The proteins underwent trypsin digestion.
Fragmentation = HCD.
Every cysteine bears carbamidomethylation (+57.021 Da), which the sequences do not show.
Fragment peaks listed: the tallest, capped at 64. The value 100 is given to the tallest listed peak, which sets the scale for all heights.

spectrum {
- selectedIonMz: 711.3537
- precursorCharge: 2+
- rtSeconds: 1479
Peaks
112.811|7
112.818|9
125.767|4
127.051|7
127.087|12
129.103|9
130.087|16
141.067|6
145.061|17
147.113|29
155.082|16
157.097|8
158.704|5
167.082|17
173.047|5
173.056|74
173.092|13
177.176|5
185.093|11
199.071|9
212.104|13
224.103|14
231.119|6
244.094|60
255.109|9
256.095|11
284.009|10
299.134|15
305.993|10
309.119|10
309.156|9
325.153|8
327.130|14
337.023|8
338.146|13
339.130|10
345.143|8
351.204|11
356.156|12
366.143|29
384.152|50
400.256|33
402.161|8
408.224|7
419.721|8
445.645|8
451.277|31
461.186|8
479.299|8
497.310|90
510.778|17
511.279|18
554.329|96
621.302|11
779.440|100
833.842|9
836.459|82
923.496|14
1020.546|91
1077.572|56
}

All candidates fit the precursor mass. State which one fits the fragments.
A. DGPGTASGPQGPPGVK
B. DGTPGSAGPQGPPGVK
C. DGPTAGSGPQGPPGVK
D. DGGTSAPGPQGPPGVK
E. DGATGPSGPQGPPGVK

E, peptide DGATGPSGPQGPPGVK. Matched b and y fragment ions: 9 for A, 7 for B, 8 for C, 7 for D and 14 for E.

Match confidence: 0.99
Peak identities: int GP-CO (127.09), y1-H2O (129.10), y1-NH3 (130.09), a2 (145.06), y1 (147.11), int GP (155.08), int GV (157.10), int PS-H2O (167.08), b2 (173.06), int AT (173.09), int PS (185.09), b3 (244.09), int GPSG (299.13), int GPPG (309.16), b4-H2O (327.13), b4 (345.14), int PPGV (351.20), b5-H2O (384.15), y4 (400.26), b5 (402.16), y5 (497.31), y11^2 (510.78), y11^2 13C (511.28), y6 (554.33), y8 (779.44), y9 (836.46), y10 (923.50), y11 (1020.55), y12 (1077.57)